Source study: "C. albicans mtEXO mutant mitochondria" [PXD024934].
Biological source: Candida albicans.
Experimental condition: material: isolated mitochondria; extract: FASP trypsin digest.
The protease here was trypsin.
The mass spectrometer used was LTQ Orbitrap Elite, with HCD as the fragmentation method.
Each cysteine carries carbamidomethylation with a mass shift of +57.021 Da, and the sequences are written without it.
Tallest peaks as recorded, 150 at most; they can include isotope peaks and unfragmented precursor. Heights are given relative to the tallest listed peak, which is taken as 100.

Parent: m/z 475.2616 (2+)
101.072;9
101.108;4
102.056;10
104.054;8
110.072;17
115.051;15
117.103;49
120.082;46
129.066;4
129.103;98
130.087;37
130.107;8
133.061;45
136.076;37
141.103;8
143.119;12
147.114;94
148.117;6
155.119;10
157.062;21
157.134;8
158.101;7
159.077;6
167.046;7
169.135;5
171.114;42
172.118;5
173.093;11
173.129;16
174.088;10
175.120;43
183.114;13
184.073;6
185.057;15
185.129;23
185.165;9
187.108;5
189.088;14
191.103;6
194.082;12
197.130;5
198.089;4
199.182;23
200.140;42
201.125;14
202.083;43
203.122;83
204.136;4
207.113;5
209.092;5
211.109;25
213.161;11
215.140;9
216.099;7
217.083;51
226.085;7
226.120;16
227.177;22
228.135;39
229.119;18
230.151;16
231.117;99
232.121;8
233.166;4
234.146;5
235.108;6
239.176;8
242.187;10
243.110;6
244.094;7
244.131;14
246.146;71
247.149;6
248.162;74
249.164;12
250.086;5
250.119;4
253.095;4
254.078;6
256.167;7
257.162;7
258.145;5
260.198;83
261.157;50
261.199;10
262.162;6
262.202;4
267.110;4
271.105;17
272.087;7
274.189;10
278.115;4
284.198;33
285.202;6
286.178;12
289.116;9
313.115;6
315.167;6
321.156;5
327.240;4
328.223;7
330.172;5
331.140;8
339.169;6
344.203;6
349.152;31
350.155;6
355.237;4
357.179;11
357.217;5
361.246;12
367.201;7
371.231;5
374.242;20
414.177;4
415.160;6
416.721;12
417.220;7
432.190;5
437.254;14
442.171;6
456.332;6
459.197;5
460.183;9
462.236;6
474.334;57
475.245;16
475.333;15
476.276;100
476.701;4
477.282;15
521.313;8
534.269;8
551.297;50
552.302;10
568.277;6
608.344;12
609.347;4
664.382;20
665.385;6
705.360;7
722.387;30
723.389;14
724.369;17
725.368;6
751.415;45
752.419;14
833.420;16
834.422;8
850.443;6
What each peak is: 129.103 [y1-H2O] | 147.114 [y1] | 261.157 [y2] | 120.082 [immonium F] | 200.140 [a2] | 228.135 [b2] | 130.087 [y1-NH3] | 349.152 [internal-NSF] | 722.387 [y6] | 211.109 [b2-NH3] | 374.242 [y3] | 833.420 [y7-NH3] | 244.131 [y2-NH3] | 723.389 [y6 isotope] | 416.721 [y7-H2O(2+)] | 608.344 [y5] | 101.072 [immonium Q] | 834.422 [y7-NH3 isotope] | 521.313 [y4] | 331.140 [internal-NSF-H2O] | 130.107 [y1-H2O isotope] | 417.220 [y7-H2O(2+) isotope] | 705.360 [y6-NH3] | 148.117 [y1 isotope] | 262.162 [y2 isotope] | 350.155 [internal-NSF isotope] | 850.443 [y7] | 462.236 [internal-NSFI] | 357.217 [y3-NH3] | 101.108 [immonium K] | 609.347 [y5 isotope]
Candidate sequences:
- VQNSFINK [0.99]
Molecular formula: C42H68N12O13; Protein: Nucleoporin (CAALFM_CR00230WA, A0A1D8PRM4); Location: 1001-1008; Taxon: Candida albicans; Measured neutral mass: 948.509 Da